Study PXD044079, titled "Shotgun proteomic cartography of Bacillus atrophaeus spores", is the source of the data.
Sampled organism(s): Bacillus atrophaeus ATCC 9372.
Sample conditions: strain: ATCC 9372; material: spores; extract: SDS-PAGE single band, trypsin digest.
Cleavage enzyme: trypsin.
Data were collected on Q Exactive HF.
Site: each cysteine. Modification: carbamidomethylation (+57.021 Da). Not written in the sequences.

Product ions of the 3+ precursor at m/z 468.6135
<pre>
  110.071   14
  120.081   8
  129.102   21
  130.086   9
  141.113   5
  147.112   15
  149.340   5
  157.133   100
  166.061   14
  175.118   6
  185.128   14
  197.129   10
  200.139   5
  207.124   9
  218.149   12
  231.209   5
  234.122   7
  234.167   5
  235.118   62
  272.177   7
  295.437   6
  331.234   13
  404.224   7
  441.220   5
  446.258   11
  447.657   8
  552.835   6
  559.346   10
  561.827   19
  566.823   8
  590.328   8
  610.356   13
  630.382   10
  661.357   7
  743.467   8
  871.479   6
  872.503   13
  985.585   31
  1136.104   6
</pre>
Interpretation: ALPHLELALDLAK (prob. 99%)
Modifications: none
Theoretical neutral mass: 1402.8184 Da
Explained intensity: 78%
Protein match: Response regulator aspartate phosphatase (BATR1942_03855, A0ABM5LVQ4)
Residues: 199-211
Observed mass: 1402.819 Da
Ion assignments: y1+ at 147.112, y2+ at 218.149, y3+ at 331.234, y4+ at 446.258, y5+ at 559.346, y6+ at 630.382, y7+ at 743.467, y8+ at 872.503, y9+ at 985.585, y10++ at 561.827, y11++ at 610.356, b2+ at 185.128, b6+ at 661.357, y1-H2O+ at 129.102, y1-NH3+ at 130.086, y2-H2O+ at 200.139, y10-H2O++ at 552.835, a2+ at 157.133, int(PH-CO) at 207.124, int(PH) at 235.118, int(PHLEL) at 590.328, immonium H at 110.071